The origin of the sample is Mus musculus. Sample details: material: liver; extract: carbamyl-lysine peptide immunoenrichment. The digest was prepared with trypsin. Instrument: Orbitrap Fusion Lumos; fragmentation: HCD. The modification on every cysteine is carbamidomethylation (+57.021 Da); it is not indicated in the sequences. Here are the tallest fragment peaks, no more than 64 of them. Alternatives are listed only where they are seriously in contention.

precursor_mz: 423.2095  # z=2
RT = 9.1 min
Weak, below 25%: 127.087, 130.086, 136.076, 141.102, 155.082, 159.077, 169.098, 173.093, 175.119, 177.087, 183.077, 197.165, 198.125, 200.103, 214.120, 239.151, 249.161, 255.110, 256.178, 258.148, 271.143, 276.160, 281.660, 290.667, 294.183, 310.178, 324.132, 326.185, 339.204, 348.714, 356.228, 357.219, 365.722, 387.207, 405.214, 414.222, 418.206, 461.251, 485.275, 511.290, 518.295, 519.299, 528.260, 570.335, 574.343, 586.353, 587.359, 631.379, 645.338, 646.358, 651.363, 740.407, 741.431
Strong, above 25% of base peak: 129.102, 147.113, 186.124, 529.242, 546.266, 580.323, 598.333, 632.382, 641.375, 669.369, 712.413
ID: EAVQNER (0.90)
PTMs: none
Chemical formula: C33H56N12O14
Calculated mass: 844.4039 Da
Precursor mass error: +0.7 ppm
Observed mass: 844.404 Da
Order taken from the database: E1-A2, N5-E6
Peak assignments: 546.27 -> y4; 529.24 -> y4-NH3; 645.34 -> y5; 175.12 -> y1; 418.21 -> y3; 173.09 -> a2; 183.08 -> b2-H2O; 528.26 -> y4-H2O